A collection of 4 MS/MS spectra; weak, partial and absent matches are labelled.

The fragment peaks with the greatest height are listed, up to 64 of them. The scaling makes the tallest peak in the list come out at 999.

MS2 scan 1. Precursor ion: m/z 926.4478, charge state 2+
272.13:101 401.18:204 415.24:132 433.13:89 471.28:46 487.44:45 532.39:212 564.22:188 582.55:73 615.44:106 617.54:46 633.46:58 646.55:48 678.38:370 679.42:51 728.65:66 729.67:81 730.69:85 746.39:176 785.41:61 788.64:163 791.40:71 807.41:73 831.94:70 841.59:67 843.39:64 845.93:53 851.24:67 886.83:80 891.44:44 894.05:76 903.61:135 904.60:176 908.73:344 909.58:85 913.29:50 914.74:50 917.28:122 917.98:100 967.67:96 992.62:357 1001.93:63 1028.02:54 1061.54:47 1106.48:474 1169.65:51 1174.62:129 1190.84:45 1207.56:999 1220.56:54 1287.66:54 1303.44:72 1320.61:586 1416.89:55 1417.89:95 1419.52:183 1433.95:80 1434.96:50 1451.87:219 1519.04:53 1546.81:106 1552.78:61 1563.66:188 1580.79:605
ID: FEK(fo)VITNANENYEPR
Probability: 90%
Alternatives: none in contention
Backbone bonds with an ion: 11 of 14 | Measured neutral mass: 1850.881 Da
Fragment ions: y10 (1207.56) | b13 (1580.79) | y11 (1320.61) | y9 (1106.48) | y5 (678.38) | y8 (992.62) | b12 (1451.87) | b4 (532.39) | y3 (401.18) | b13-NH3 (1563.66) | y4 (564.22) | y12 (1419.52) | b6 (746.39) | y13++ (788.64) | b3-H2O (415.24) | b10 (1174.62) | precursor-H2O++ (917.28) | y2 (272.13) | b3 (433.13) | y6 (807.41) | b7-NH3 (843.39) | a13 (1552.78) | y5 iso1 (679.42) | a5 (617.54)

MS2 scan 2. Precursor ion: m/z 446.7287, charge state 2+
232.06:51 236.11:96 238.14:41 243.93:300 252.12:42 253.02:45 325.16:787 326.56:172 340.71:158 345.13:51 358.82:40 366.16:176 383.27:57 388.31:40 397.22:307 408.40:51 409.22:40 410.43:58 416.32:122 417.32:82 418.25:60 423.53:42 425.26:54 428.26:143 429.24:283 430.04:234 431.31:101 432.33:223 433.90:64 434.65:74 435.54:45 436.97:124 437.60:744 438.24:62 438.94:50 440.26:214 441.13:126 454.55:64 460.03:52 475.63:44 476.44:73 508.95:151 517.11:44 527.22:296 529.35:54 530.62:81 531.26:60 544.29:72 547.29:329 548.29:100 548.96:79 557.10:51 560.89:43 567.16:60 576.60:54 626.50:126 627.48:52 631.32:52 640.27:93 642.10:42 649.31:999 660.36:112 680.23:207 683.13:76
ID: (fo)-SGAPSVLPH
Probability: 80%
Alternatives: S(fo)GAPSVLPH (confidence 10%)
Localization is not certain.
Measured neutral mass: 891.443 Da
Fragment ions (best match): y6 (649.31) | y6++ (325.16) | precursor-H2O++ (437.60) | b3 (243.93) | b6 (527.22) | y3 (366.16) | b5 (428.26) | b7 (640.27) | y6-H2O (631.32) | y2 (253.02)

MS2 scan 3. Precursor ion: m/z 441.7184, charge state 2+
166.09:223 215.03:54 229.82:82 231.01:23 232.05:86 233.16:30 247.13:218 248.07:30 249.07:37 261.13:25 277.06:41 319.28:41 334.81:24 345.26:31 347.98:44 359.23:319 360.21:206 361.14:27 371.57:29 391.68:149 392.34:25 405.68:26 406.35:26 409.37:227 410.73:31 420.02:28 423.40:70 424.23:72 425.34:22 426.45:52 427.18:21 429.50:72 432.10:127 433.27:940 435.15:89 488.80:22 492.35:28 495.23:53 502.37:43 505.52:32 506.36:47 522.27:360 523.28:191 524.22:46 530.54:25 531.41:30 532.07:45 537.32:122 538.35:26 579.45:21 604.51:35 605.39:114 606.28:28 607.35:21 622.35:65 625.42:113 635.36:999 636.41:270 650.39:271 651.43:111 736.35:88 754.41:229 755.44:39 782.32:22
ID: (fo)-TFDRSTK
Probability: 45%
Alternatives: LYDGWTK (confidence 5%)
Different peptides fit this precursor.
Measured neutral mass: 881.422 Da
Fragment ions (best match): b5 (635.36) | b5 iso1 (636.41) | b6 (736.35) | b2 (277.06) | a2 (249.07)

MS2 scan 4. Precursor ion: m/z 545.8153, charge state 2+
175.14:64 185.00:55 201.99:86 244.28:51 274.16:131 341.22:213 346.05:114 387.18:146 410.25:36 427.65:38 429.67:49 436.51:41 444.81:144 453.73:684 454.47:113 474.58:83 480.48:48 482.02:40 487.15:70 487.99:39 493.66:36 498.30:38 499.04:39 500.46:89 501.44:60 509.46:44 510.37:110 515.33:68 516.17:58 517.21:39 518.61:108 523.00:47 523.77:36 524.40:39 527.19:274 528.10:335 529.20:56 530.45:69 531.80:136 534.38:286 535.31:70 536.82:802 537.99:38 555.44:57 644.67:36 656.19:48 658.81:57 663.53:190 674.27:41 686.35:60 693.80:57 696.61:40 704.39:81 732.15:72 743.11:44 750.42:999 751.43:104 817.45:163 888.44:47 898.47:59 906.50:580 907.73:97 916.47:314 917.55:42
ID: ALK(fo)SEFLVR
Probability: 90%
Alternatives: none in contention
Backbone bonds with an ion: 8 of 8 | Measured neutral mass: 1089.616 Da
Fragment ions: y6 (750.42) | precursor-H2O++ (536.82) | y7++ (453.73) | y7 (906.50) | b8 (916.47) | y4 (534.38) | b3 (341.22) | y5 (663.53) | b7 (817.45) | y3 (387.18) | y7-H2O++ (444.81) | y2 (274.16) | y8++ (510.37) | y6 iso1 (751.43) | b6 (704.39) | y4 iso1 (535.31) | y1 (175.14) | b6-H2O (686.35) | b8-H2O (898.47) | b8 iso1 (917.55) | b4-H2O (410.25)

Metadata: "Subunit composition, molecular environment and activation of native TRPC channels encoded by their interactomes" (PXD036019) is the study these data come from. Species listed for the study: Mus musculus and Rattus norvegicus. Digest: trypsin. The fragments were produced by CID. Low-resolution MS/MS; allow 0.5 m/z on fragment masses.